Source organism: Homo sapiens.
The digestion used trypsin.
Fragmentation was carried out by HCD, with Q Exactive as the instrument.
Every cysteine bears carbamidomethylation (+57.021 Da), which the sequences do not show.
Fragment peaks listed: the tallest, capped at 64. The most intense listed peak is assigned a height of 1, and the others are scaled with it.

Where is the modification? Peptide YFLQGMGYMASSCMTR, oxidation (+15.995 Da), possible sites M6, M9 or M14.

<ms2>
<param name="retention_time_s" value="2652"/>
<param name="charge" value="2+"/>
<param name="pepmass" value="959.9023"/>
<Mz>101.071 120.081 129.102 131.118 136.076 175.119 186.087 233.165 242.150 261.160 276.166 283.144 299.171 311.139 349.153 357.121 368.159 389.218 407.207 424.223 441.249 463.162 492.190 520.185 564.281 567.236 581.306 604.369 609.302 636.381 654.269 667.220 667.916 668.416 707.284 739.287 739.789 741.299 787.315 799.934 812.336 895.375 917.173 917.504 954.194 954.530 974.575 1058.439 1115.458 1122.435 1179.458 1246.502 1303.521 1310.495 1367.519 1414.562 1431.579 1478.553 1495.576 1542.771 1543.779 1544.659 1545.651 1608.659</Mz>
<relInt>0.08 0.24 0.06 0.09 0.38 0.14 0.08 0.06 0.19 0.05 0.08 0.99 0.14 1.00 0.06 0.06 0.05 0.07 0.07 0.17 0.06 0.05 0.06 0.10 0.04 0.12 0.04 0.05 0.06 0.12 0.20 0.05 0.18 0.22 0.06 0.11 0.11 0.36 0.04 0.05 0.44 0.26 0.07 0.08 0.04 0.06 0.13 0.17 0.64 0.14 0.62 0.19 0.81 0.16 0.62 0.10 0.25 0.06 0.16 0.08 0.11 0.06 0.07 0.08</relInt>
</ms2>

M9 accounts for y9+ at 1122.435 and y10+ at 1179.458, which M6 cannot do. Localization to M9 is in line with y5+ at 654.269, y6+ at 741.299 and y7+ at 812.336; localization to M14 is not. Position of the modification: M9. Written out: YFLQGMGYM(+15.99)ASSCMTR.

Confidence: firm
Assignments:
y1+: 175.119
y2+: 276.166
y3+: 407.207
y4+: 567.236
y5+: 654.269
y6+: 741.299
y7+: 812.336
y9+: 1122.435
y10+: 1179.458
y11+: 1310.495
y12+: 1367.519
y13+: 1495.576
y14+: 1608.659
b2+: 311.139
b3+: 424.223
b5+: 609.302
y8-CH4SO+: 895.375
y9-CH4SO+: 1058.439
y10-CH4SO+: 1115.458
y11-CH4SO+: 1246.502
y12-CH4SO+: 1303.521
y13-CH4SO+: 1431.579
y13-NH3+: 1478.553
y13-H2O++: 739.287
y14-CH4SO+: 1544.659
a2+: 283.144
a5+: 581.306
QG internal: 186.087
FL-CO internal: 233.165
LQ internal: 242.150
FL internal: 261.160
LQG internal: 299.171
FLQ internal: 389.218
immonium Q: 101.071
immonium F: 120.081
immonium Y: 136.076
y13-H2O++ 13C: 739.789
y14-CH4SO+ 13C: 1545.651